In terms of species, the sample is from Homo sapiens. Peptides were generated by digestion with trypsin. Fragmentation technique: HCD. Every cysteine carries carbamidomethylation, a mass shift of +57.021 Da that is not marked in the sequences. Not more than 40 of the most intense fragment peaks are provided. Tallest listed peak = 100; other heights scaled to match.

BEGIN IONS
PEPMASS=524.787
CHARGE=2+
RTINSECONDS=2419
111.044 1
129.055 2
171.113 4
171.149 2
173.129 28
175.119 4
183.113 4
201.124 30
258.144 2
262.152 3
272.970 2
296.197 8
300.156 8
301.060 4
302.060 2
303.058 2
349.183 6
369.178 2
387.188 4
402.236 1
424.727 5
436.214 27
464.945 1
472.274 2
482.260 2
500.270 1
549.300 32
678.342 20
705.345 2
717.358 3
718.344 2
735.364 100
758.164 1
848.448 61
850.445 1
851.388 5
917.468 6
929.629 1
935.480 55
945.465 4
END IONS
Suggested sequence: ISLGQ[Deamidated]LSSSR (confident, 99%)
Chemical formula: C43H77N13O17
Calculated monoisotopic mass: 1047.5560 Da
Explained intensity: 92%
Bond coverage: 9 of 9
Protein's organism: Homo sapiens
Stretches of unproven order: none
Labelled peaks:
175.119 → y1
262.152 → y2
349.183 → y3
436.214 → y4
549.300 → y5
678.342 → y6
735.364 → y7
848.448 → y8
424.727 → y8(2+)
935.480 → y9
201.124 → b2
500.270 → b5
717.358 → y7-H2O
718.344 → y7-NH3
917.468 → y9-H2O
183.113 → b2-H2O
296.197 → b3-H2O
482.260 → b5-H2O
173.129 → a2
472.274 → a5
171.113 → internal-LG
258.144 → internal-SLG
300.156 → internal-LGQ[Deamidated]
387.188 → internal-SLGQ[Deamidated]